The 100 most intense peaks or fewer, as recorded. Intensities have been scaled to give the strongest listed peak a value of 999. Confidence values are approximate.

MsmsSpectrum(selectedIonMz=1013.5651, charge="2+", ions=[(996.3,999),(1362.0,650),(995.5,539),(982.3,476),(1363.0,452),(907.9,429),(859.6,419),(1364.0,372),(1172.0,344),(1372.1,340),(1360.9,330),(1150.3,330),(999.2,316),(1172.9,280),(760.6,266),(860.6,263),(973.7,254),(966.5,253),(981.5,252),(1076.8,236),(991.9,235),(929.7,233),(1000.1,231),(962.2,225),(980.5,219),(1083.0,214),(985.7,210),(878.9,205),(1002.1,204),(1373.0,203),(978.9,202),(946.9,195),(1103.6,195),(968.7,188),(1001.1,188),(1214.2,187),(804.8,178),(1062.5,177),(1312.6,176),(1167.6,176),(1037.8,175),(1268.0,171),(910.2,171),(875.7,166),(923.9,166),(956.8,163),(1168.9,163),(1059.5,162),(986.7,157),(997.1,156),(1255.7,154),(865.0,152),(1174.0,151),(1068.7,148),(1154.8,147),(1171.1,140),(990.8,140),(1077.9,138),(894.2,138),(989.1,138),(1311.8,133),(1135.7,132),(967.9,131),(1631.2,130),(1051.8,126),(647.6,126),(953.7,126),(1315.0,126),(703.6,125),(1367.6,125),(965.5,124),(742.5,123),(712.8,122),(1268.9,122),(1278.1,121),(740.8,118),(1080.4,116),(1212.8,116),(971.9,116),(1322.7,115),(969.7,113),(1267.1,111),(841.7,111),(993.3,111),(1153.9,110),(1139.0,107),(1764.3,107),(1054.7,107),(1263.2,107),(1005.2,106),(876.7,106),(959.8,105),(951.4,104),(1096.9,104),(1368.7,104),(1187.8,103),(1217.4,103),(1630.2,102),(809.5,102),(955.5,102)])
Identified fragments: 703.6 = y6, 760.6 = y7 +G, 859.6 = y8 +V, 907.9 = y17^2, 955.5 = b9, 1068.7 = b10 +L, 1167.6 = b11 +V, 860.6 = y8+i
Peptide call: VLAISDIQDLVVGDLNSVR, probability 90%
Theoretical neutral mass: 2025.1106 Da
Error: +2.5 ppm
Explained intensity: 10%
Cleavages seen: 6 of 18
Precursor neutral mass: 2025.116 Da
Order not fixed by the main ion series: V1-L2, A3-D9, D14-R19

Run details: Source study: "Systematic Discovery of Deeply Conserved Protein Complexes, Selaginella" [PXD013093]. The sample was prepared from Selaginella moellendorffii. Sample details: run type: fraction series; material: green tissue; extract: native protein extract, size exclusion chromatography; fraction: SEC fraction 06. Enzyme: trypsin. The measurements were made on Orbitrap Fusion Lumos. The fragment scans are low resolution (about ±0.5 m/z).